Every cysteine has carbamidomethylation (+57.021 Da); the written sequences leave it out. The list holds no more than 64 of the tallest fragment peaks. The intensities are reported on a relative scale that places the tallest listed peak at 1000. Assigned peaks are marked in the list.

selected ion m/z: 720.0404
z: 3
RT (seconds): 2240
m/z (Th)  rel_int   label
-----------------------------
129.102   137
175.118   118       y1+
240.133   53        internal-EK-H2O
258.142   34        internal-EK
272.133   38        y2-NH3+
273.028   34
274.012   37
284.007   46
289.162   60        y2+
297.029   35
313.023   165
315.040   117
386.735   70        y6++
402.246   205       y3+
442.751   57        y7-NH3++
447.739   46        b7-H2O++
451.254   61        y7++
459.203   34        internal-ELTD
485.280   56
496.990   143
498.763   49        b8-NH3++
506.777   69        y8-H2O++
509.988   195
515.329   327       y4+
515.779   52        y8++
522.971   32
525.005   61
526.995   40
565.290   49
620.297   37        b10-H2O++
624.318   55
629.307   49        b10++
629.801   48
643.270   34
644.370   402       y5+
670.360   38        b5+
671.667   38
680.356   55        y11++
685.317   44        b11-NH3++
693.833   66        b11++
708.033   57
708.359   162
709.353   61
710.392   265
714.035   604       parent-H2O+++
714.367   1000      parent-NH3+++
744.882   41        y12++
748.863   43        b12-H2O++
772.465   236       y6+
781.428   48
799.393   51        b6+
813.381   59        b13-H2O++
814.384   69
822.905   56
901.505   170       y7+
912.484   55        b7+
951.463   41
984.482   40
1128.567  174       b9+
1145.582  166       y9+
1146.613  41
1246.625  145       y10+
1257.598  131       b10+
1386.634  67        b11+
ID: QRKQEELTDEEKEIINR, probability 99%
Mods: none; Chemical formula: C89H152N28O34; Mass error: -1.5 ppm; Intensity explained: 69%; Cleavages seen: 12 of 16; Organism: Homo sapiens; Precursor neutral mass: 2157.099 Da

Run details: The biological source of the sample is Homo sapiens. The peptides result from digestion with trypsin. Acquired with HCD fragmentation.